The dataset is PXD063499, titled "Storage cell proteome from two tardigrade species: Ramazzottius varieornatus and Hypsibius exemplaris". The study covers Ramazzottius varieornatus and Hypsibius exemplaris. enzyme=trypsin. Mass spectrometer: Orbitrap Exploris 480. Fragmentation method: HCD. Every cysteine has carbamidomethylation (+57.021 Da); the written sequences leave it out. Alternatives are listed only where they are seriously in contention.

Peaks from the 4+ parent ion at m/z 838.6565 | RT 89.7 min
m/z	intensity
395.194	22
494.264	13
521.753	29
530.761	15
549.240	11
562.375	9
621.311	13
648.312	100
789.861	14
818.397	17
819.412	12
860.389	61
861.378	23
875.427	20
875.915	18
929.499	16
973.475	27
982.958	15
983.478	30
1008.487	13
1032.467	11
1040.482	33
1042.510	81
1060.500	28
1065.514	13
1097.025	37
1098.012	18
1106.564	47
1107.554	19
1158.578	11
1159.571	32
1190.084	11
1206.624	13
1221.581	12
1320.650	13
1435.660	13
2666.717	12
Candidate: RDNYVPDISVLDSQNSIDVDPDTREM(+15.99)LTK (confident, 99%)
Share of listed intensity explained: 70% | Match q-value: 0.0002 | From protein: Small ribosomal subunit protein eS17 (RvY_01278-1, A0A1D1UFQ8) | Location: 81-109 | Stretches of unproven order: R1-Y4, P6-D7, S13-Q14, S16-I17, P21-K29
Assignments:
1106.564,y9
1221.581,y10 +D
1320.650,y11 +V
1435.660,y12 +D
818.397,y14++ +SI
875.427,y15++ +N
982.958,y17++ +SQ
1040.482,y18++ +D
1097.025,y19++ +L
1190.084,y21++ +SV
549.240,b4
648.312,b5 +V
860.389,b7 +PD
973.475,b8 +I
1060.500,b9 +S
530.761,b9++
1159.571,b10 +V
1008.487,y18-CH4SO++
1042.510,b9-H2O
521.753,b9-H2O++